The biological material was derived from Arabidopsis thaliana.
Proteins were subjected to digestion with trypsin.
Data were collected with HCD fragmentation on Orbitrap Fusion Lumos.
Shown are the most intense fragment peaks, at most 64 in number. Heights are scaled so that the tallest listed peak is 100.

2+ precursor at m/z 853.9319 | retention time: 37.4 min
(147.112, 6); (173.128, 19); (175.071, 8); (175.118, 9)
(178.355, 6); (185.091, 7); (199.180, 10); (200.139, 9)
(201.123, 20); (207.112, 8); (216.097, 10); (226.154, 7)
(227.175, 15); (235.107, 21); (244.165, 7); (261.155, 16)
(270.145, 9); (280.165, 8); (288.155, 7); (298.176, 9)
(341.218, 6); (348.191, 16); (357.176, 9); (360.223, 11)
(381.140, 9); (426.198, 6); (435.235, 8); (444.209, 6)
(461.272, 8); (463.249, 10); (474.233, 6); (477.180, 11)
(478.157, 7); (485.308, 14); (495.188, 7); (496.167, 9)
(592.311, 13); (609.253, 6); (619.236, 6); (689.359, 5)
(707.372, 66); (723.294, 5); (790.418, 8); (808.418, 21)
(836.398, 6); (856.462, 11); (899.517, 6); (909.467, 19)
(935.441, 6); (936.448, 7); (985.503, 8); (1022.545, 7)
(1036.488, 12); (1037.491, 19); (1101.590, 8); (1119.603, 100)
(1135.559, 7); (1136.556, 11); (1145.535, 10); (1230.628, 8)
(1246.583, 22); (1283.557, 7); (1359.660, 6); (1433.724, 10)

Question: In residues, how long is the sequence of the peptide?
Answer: It has 15 residues.

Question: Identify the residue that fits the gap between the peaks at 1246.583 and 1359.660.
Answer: The match is leucine or isoleucine (L/I): gap 113.077, residue mass 113.084.

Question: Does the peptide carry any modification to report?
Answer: Yes, record carbamidomethylation on C6.

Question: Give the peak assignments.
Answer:
175.118: y1
856.462: y8
985.503: y9
1145.535: y10
1246.583: y11
1359.660: y12
235.107: b2
348.191: b3
461.272: b4
207.112: a2

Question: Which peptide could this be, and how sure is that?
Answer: SFLITC[Carbamidomethyl]ESGTSLVHR
Confidence: 99%

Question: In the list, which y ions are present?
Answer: y1, y8, y9, y10, y11 and y12.

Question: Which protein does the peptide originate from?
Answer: Protein STRICTOSIDINE SYNTHASE-LIKE 9 (SSL9, Q9M1J6), residues 225 to 239; the same sequence is also encoded elsewhere (other genes: 1).

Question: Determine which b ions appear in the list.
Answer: b2, b3 and b4.